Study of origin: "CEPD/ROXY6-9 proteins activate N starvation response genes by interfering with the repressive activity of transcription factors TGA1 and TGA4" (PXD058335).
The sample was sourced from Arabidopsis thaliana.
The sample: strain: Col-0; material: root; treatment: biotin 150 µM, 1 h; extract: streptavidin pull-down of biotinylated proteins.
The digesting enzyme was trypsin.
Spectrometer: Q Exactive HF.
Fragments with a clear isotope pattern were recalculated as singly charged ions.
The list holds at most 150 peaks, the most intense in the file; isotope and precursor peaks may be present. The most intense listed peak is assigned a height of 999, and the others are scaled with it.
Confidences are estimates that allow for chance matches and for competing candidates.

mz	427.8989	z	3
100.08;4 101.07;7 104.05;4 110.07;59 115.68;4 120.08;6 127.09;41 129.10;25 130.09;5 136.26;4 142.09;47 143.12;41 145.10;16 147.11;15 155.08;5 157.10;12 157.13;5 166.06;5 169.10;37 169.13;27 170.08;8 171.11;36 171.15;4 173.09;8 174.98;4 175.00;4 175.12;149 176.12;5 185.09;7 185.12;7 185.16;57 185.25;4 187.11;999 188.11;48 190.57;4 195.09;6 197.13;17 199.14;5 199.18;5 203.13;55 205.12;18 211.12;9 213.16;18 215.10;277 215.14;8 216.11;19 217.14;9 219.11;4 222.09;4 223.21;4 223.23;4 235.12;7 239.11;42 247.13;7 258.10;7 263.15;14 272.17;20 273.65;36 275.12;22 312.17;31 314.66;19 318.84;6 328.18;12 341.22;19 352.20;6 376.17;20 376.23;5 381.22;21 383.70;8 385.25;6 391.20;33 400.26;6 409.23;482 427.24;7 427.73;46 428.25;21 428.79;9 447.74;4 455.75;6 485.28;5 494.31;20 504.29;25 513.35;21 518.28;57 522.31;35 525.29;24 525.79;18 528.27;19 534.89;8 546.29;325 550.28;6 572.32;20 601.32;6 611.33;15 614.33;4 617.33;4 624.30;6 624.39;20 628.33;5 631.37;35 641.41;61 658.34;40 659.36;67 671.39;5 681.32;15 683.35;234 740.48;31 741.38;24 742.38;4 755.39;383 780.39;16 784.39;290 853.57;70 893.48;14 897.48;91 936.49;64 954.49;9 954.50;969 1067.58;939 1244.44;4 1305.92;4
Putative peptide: DVIGITHHPHR
Confidence in the match: almost certain
Mods: none
Chemical formula: C56H88N20O15
Calculated mass: 1280.6738 Da
Precursor mass error: +0.8 ppm
Matched intensity: 76%
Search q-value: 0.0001
Residues the ladder does not order: D1-V2, P9-H10
Annotated peaks:
mz,ion
110.07,H immonium
143.12,internal IG-CO
171.11,internal IG
175.12,y1
176.12,y1 M+1
185.16,internal VI-CO
187.11,a2
188.11,a2 M+1
197.13,internal IT-H2O
205.12,y3++
211.12,internal TH-CO
213.16,internal VI
215.10,b2
215.14,internal IT
216.11,b2 M+1
235.12,internal HP
239.11,internal TH
247.13,internal HH-CO
273.65,y4++
275.12,internal HH
318.84,y8+++
328.18,b3
352.20,internal ITH
376.17,internal THH
383.70,y6-H2O++
409.23,y3
525.29,y9-H2O++
525.79,y9-NH3++
528.27,y4-H2O
546.29,y4
683.35,y5
784.39,y6
897.48,y7
936.49,y8-H2O
954.50,y8
1067.58,y9